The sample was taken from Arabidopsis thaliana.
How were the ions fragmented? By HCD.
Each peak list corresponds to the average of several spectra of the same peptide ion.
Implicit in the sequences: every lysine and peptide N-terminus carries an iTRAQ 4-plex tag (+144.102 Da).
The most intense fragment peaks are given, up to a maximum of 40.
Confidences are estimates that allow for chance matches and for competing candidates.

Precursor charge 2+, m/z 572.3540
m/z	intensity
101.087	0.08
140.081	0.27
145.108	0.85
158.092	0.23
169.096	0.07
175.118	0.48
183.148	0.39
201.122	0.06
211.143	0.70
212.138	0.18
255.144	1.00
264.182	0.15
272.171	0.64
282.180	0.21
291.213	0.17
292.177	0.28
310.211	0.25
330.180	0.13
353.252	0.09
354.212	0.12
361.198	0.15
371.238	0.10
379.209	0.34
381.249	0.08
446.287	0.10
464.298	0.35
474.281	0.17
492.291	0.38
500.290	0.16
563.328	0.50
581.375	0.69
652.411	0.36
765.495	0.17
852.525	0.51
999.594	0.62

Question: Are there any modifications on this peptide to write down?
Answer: None to report.

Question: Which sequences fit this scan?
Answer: FSLAPLVPR - very high

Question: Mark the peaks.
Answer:
* 145.108 = tag ion
* 158.092 = y1-NH3
* 169.096 = internal AP
* 175.118 = y1
* 183.148 = internal PL-CO
* 201.122 = internal SL
* 211.143 = internal PL
* 255.144 = y2-NH3
* 264.182 = a1
* 272.171 = y2
* 282.180 = internal LAP
* 292.177 = b1
* 310.211 = internal PLV
* 354.212 = y3-NH3
* 361.198 = b2-H2O
* 371.238 = y3
* 379.209 = b2
* 381.249 = internal APLV
* 464.298 = a3
* 474.281 = b3-H2O
* 492.291 = b3
* 563.328 = b4
* 581.375 = y5
* 652.411 = y6
* 765.495 = y7
* 852.525 = y8

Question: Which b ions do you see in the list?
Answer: b1, b2, b3 and b4.

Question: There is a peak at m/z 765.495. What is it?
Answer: The ion y7 accounts for m/z 765.495: the last 7 residues (LAPLVPR), charge 1+.